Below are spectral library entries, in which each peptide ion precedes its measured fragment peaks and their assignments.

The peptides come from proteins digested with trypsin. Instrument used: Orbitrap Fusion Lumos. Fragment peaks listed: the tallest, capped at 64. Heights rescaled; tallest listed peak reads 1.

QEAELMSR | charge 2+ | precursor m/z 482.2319
101.070: 0.05 "a1"
102.055: 0.09 "immonium E"
104.052: 0.02 "immonium M"
112.086: 0.01 "immonium R-NH3"
120.080: 0.01
129.065: 0.04
129.102: 0.02
129.113: 0.01 "immonium R"
136.074: 0.01
147.113: 0.02
155.081: 0.02
158.091: 0.03 "y1-NH3"
167.080: 0.02
173.091: 0.04 "internal EA-CO"
175.119: 0.14 "y1"
183.076: 0.02 "internal EA-H2O"
184.060: 0.01
185.091: 0.02
190.892: 0.01
195.076: 0.11
197.127: 0.02
201.087: 0.23 "internal EA"
212.103: 0.25
213.086: 0.08
227.113: 0.01
230.113: 0.08 "a2"
240.097: 0.18 "b2-H2O"
241.080: 0.13 "b2-NH3"
245.124: 0.07 "y2-NH3"
258.107: 0.04 "b2"
262.151: 0.20 "y2"
284.123: 0.03
311.134: 0.04 "b3-H2O"
312.119: 0.14 "b3-NH3"
314.169: 0.05 "internal AEL"
336.165: 0.02
349.896: 0.01
375.182: 0.02 "y3-H2O"
376.164: 0.05 "y3-NH3"
379.197: 0.02
393.190: 0.42 "y3"
413.167: 0.02
423.149: 0.02
440.175: 0.05 "b4-H2O"
441.161: 0.05 "b4-NH3"
452.211: 0.01
455.709: 0.02
489.249: 0.02 "y4-NH3"
506.274: 0.63 "y4"
553.257: 0.06 "b5-H2O"
617.307: 0.14 "y5-H2O"
635.316: 0.35 "y5"
670.326: 0.02
684.299: 0.03 "b6-H2O"
688.344: 0.03 "y6-H2O"
706.353: 0.79 "y6"
817.381: 0.03 "y7-H2O"
835.394: 0.13 "y7"
927.432: 0.10
945.443: 1.00
Conf.: very strong, 99%

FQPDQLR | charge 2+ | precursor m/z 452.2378
102.054: 0.01
110.071: 0.08
120.081: 0.61 "immonium F"
129.102: 0.06
130.086: 0.04
131.048: 0.01
136.075: 0.03
147.113: 0.06
155.081: 0.03
158.092: 0.02 "y1-NH3"
165.087: 0.02
165.102: 0.34
169.133: 0.05
175.118: 0.09 "y1"
178.212: 0.02
184.151: 0.01
186.090: 0.02
197.127: 0.03
201.123: 0.01
224.428: 0.02
242.080: 0.07
244.092: 0.01 "internal DQ"
248.142: 0.01 "a2"
256.618: 0.01
257.437: 0.01
258.142: 0.03
259.108: 0.09 "b2-NH3"
267.958: 0.01
273.135: 0.02
276.133: 0.09 "b2"
288.205: 0.02 "y2"
314.674: 0.08 "y5(2+)"
314.912: 0.01
326.171: 0.05
341.145: 0.09 "internal QPD"
359.156: 0.02
369.698: 0.04 "y6-H2O(2+)"
373.755: 0.02
375.224: 0.02
397.244: 0.01
398.248: 0.02 "y3-H2O"
416.260: 0.24 "y3"
426.235: 0.02
427.211: 0.02
428.209: 0.05
454.228: 0.03 "internal PDQL"
455.201: 0.03
514.263: 0.02 "y4-NH3"
531.286: 0.09 "y4"
538.790: 0.01
552.258: 0.02
553.257: 0.02
554.267: 0.03
578.805: 0.02
579.300: 0.04
581.053: 0.01
611.312: 0.05 "y5-NH3"
628.340: 1.00 "y5"
700.385: 0.03
701.385: 0.04
702.391: 0.07
739.372: 0.06 "y6-NH3"
781.364: 0.04
878.421: 0.04
Conf.: very strong, 99%

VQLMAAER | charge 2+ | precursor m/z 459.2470
104.052: 0.04 "immonium M"
107.733: 0.01
109.399: 0.01
110.071: 0.02
113.876: 0.02
116.116: 0.02
117.102: 0.19
120.080: 0.02
120.317: 0.02
126.436: 0.02
129.102: 0.06
133.277: 0.02
135.304: 0.02
136.075: 0.02
147.112: 0.04
148.879: 0.02
157.134: 0.02
158.074: 0.02
169.132: 0.02
175.119: 0.12 "y1"
194.081: 0.05
197.128: 0.03
200.138: 0.04 "a2"
211.107: 0.15 "b2-NH3"
214.154: 0.03
225.468: 0.02
228.134: 0.33 "b2"
245.132: 0.03 "internal LM"
261.154: 0.02
287.137: 0.04 "y2-NH3"
301.010: 0.02
306.324: 0.02
356.161: 0.03
358.172: 0.03 "y3-NH3"
361.478: 0.02
375.198: 0.07 "y3"
429.213: 0.03
446.235: 0.20 "y4"
577.276: 0.40 "y5"
593.380: 0.02
673.330: 0.04 "y6-NH3"
690.224: 0.04
690.359: 1.00 "y6"
785.518: 0.02
800.407: 0.13 "y7-H2O"
801.390: 0.15 "y7-NH3"
818.419: 0.06 "y7"
Conf.: very strong, 99%